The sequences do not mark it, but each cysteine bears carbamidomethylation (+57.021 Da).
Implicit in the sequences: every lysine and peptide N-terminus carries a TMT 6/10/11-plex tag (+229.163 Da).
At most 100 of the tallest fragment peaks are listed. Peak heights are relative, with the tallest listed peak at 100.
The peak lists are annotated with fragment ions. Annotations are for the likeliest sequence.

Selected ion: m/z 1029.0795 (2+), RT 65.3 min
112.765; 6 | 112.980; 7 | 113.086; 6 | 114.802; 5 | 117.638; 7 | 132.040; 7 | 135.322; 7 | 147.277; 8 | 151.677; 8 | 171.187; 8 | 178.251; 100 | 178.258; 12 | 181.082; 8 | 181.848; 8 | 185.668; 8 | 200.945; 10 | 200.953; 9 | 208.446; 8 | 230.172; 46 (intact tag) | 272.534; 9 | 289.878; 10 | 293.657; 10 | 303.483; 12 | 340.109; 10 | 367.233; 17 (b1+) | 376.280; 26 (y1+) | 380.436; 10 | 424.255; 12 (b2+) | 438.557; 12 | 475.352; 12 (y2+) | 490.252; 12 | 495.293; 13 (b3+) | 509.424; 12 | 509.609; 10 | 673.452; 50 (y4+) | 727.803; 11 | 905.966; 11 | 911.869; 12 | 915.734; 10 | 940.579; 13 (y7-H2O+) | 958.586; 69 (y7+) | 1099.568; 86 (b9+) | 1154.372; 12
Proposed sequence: HGATSSLTDPSTPTVK - probable
Elemental formula: C83[13C]8H151N21[15N]2O30
Precursor error: +11.6 ppm
Intensity explained: 47%
Bonds covered: 7 of 15
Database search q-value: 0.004
Source protein: FAD-dependent protein C-terminal domain-containing protein (Dhaf_1155, B8G0Z9)
Neutral mass: 2056.144 Da

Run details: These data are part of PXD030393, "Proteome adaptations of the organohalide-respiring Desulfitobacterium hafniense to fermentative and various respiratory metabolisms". Species sampled: Desulfitobacterium hafniense DCB-2. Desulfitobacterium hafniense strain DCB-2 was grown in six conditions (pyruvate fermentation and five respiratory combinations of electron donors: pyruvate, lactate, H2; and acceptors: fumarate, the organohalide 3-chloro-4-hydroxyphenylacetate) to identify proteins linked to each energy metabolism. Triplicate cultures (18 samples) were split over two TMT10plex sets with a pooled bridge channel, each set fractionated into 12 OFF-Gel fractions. Sample details: strain: DCB-2; material: cells; extract: OFF-Gel peptide fraction; fraction: 09. Protease for the digest: trypsin. Mass spectrometer: Orbitrap Fusion Lumos. Fragmentation method: HCD.